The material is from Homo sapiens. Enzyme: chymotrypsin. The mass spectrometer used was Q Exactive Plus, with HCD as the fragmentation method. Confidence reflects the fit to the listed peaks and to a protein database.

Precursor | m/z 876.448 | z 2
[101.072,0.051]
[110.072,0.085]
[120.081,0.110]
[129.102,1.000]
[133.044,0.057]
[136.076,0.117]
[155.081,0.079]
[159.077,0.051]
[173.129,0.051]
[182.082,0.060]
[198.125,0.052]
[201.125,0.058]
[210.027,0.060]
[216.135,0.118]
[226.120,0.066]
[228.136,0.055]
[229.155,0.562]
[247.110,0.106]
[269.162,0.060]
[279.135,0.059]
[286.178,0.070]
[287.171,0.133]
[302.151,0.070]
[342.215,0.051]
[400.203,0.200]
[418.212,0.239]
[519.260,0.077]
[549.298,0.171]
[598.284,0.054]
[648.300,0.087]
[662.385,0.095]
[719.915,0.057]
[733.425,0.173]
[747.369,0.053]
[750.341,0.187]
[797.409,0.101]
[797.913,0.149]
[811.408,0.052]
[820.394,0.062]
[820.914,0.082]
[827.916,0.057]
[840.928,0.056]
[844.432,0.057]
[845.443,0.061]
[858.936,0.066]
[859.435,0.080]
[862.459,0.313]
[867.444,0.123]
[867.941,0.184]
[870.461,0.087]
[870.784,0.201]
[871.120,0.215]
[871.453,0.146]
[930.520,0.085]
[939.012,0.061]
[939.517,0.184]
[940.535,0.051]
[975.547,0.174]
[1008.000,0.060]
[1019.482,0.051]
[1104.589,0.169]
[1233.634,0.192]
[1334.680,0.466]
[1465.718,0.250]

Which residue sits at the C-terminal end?
L/I, leucine or isoleucine.

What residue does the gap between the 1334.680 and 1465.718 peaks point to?
Gap 131.038: methionine (M), residue mass 131.040.

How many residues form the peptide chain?
It contains 16 residues.

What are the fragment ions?
549.298 -> y_5+; 662.385 -> y_6+ +L; 733.425 -> y_7+ +A; 862.459 -> y_8+ +E; 975.547 -> y_9+ +L; 1104.589 -> y_10+ +E; 1233.634 -> y_11+ +E; 1334.680 -> y_12+ +T; 1465.718 -> y_13+ +M; 797.409 -> y_14++ +K; 840.928 -> y_15++ +S; 159.077 -> b_2+ +AS; 287.171 -> b_3+ +K; 418.212 -> b_4+ +M; 519.260 -> b_5+ +T; 648.300 -> b_6+ +E; 1019.482 -> b_9+ +ELE; 201.125 -> y_2-H2O+; 845.443 -> y_8-NH3+; 269.162 -> b_3-H2O+; 400.203 -> b_4-H2O+; 867.444 -> prec-H2O++; 867.941 -> prec-NH3++; 198.125 -> internal SK-H2O; 216.135 -> internal SK; 797.913 -> y_14++ 13C

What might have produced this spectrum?
ASKMTEELEALRSSSL
Chance of being right: 99%
Other candidates: none in contention

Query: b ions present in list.
b2, b3, b4, b5, b6 and b9.

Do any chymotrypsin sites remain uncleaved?
Yes, 2; the enzyme did not cut after L8 and L11.

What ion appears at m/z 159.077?
m/z 159.077 is due to b_2+, that is, the first 2 residues (AS), charge 1+.

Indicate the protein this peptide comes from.
Serine/threonine-protein kinase MRCK beta (CDC42BPB, Q9Y5S2), residues 839 to 854.